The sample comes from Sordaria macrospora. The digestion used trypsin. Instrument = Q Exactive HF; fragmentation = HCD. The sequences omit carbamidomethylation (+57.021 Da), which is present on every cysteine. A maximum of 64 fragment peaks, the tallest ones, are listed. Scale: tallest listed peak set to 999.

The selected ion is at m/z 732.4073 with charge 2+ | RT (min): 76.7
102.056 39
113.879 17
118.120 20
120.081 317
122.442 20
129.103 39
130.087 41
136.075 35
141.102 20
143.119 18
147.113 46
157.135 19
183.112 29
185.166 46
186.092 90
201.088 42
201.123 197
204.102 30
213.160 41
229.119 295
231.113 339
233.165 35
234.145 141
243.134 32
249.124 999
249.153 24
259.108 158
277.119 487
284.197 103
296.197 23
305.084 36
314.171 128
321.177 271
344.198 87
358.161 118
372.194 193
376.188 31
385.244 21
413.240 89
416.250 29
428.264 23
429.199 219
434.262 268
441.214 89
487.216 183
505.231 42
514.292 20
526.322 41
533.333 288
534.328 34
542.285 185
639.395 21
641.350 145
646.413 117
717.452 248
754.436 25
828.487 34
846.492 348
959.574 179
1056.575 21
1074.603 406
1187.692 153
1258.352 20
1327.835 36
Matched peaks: {"a1": 102.056, "imm(F)": 120.081, "y1-H2O": 129.103, "y1-NH3": 130.087, "y1": 147.113, "int(LS-H2O)": 183.112, "int(IV-CO)": 185.166, "int(EA)": 201.088, "int(LS)": 201.123, "int(IV)": 213.160, "int(ID)": 229.119, "y2": 234.145, "int(IE)": 243.134, "a2": 249.124, "b2-H2O": 259.108, "b2": 277.119, "int(AIV)": 284.197, "int(IEA)": 314.171, "y3": 321.177, "int(DIE)": 358.161, "b3-H2O": 372.194, "int(FID)": 376.188, "int(EAIV)": 413.240, "y4-H2O": 416.250, "int(DIEA)": 429.199, "y4": 434.262, "b4-H2O": 487.216, "b4": 505.231, "y5": 533.333, "y6": 646.413, "y7": 717.452, "y8-H2O": 828.487, "y8": 846.492, "y9": 959.574, "y10": 1074.603, "y11": 1187.692}
Peptide call: EFIDIEAIVLSSK [99%]
Modifications: none; Chemical formula: C67H110N14O22; Calculated monoisotopic mass: 1462.7919 Da; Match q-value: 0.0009; Measured neutral mass: 1462.800 Da